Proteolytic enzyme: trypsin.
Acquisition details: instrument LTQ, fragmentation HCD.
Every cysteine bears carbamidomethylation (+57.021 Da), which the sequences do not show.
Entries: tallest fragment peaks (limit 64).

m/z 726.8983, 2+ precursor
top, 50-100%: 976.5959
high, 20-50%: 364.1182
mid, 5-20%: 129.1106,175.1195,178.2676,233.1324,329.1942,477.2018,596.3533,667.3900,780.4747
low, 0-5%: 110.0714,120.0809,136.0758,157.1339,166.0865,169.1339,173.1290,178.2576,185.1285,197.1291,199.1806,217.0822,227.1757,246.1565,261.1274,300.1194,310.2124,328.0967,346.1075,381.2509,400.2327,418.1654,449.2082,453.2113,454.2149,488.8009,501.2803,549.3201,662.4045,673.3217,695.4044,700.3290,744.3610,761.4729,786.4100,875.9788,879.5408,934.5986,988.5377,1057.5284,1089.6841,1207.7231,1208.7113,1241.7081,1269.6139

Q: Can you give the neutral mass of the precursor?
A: By the relation M = (m/z − 1.00728) × 2, M is 1451.782 Da.

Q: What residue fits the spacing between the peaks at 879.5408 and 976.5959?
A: They sit 97.0551 apart, and that matches proline (P) (residue mass 97.0528).

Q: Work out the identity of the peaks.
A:
175.12,y1 +R
329.19,y3 +PG
400.23,y4 +A
596.35,y6 +PV
667.39,y7 +A
780.47,y8 +I
879.54,y9 +V
976.60,y10 +P
488.80,y10++
1089.68,y11 +I
217.08,b2 +SE
364.12,b3 +M(+15.99)
477.20,b4 +I
673.32,b6 +PV
786.41,b7 +I
300.12,b3-CH4SO
346.11,b3-H2O
449.21,a4
157.13,int. IA-CO
169.13,int. PV-CO
185.13,int. IA
197.13,int. PV
233.13,int. M(+15.99)I-CO
261.13,int. M(+15.99)I
310.21,int. IPV
381.25,int. PVIA

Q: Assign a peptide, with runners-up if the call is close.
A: SEM(+15.99)IPVIAPVAPGR - secure